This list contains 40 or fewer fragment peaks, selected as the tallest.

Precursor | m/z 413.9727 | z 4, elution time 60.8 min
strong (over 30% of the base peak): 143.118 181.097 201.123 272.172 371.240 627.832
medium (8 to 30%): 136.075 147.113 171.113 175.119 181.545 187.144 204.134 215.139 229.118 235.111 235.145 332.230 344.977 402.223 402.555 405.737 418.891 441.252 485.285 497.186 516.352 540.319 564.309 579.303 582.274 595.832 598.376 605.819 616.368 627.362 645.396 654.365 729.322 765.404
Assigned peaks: 147.113 y1 +K; 332.230 y2 +K[Carbamidomethyl]; 516.352 y4 +AL; 645.396 y5 +E; 579.303 y9++; 627.832 y10++ +P; 418.891 y10+++; 171.113 b2 +AV; 595.832 y10-CH4SO++; 143.118 a2; 497.186 internal PHM[Oxidation]D
Leading candidate: AVDIPHM[Oxidation]DIEALK[Carbamidomethyl]K
P(correct): 60%
Lower-ranked matches: AVDIPHM[Oxidation]DIEALKK[Carbamidomethyl] (10%)

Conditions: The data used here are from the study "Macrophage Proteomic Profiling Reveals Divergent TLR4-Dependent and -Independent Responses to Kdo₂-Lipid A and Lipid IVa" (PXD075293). The sample originates from Mus musculus. Conditions of this sample: strain: immortalized bone-marrow-derived macrophages (iBMDM); material: cells; genotype: wild type; treatment: Pam3CSK4 priming then transfected Kdo2-lipid A (double stimulation); time: 6 h priming then 24 h transfection. Digest: trypsin. MS/MS on LTQ Orbitrap Elite, fragmentation by HCD.